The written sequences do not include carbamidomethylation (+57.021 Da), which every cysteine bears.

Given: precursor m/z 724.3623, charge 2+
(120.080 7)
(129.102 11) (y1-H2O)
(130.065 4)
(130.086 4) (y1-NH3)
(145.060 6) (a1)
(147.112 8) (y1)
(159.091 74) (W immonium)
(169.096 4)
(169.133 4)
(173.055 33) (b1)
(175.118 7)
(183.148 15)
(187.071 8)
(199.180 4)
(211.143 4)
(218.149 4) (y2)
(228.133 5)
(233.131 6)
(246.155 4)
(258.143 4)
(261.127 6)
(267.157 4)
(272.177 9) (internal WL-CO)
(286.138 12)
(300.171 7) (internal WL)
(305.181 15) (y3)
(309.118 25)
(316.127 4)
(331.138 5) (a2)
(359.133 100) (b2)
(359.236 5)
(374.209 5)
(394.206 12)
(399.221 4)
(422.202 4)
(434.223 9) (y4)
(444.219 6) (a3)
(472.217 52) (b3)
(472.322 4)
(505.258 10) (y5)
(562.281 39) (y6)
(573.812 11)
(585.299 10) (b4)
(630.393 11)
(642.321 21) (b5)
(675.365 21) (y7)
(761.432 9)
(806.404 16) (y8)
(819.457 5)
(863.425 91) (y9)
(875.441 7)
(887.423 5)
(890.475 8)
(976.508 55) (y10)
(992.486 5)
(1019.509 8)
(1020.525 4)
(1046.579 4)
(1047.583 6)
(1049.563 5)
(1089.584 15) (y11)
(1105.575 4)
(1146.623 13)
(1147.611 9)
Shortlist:
1. [Carbamyl]-EWLLGMLGAESAK 0.99
Molecular formula: C64H102N16O20S | Precursor mass error: -5.3 ppm | Backbone bonds with an ion: 12 of 12 | Protein: DNA topoisomerase 2-alpha (TOP2A, P11388) | Taxon: Homo sapiens

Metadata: Taxon: Homo sapiens. Method-development study that tests isoelectric focusing of peptides on immobilized pH gradient (IPG) strips as a first fractionation dimension for deep shotgun proteomics of HEK293 cells. Different strip types, strip cutting schemes (e.g. 6 versus 24 pieces), peptide loads (25 µg, 250 µg, 1 mg) and elution steps were compared, with unfractionated digests as reference. The protease here was trypsin. Fragment ions were generated by HCD.